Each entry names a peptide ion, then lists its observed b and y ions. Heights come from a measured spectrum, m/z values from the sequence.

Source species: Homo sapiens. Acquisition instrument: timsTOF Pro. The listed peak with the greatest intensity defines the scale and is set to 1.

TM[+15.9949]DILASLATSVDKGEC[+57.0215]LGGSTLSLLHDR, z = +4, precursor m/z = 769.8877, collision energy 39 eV
249.090, 0.87 <b2>
290.146, 0.53 <y2>
364.117, 1.00 <b3>
370.706, 0.51 <y6++>
427.205, 0.60 <y3>
477.201, 0.55 <b4>
540.289, 0.76 <y4>
578.309, 0.33 <y11++>
590.285, 0.42 <b5>
653.373, 0.49 <y5>
740.405, 0.91 <y6>
748.355, 0.14 <b7>
853.489, 0.07 <y7>
929.460, 0.58 <y17++>
954.537, 0.17 <y8>
1022.510, 0.34 <y19++>
1041.569, 0.35 <y9>
1073.034, 0.36 <y20++>
1098.590, 0.40 <y10>
1108.552, 0.25 <y21++>
1155.612, 0.07 <y11>
1208.610, 0.15 <y23++>
1244.129, 0.23 <y24++>
1614.790, 0.25 <y15>

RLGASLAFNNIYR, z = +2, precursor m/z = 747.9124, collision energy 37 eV
338.182, 0.45 <y2>
398.251, 0.74 <b4>
451.266, 0.51 <y3>
485.283, 0.36 <b5>
598.367, 0.46 <b6>
669.404, 0.93 <b7>
679.352, 0.22 <y5>
816.473, 0.62 <b8>
897.458, 1.00 <y7>
1044.558, 0.61 <b10>
1097.574, 0.42 <y9>
1157.643, 0.26 <b11>
1225.632, 0.78 <y11>
1320.706, 0.12 <b12>

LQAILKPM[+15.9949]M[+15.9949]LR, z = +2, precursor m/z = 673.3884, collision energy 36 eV
242.150, 0.20 <b2>
288.203, 0.11 <y2>
313.187, 1.00 <b3>
426.271, 0.57 <b4>
539.355, 0.17 <b5>
582.274, 0.21 <y4>
667.450, 0.23 <b6>
679.327, 0.67 <y5>
764.503, 0.04 <b7>
807.422, 0.35 <y6>
920.506, 0.16 <y7>
1033.590, 0.06 <y8>
1104.627, 0.15 <y9>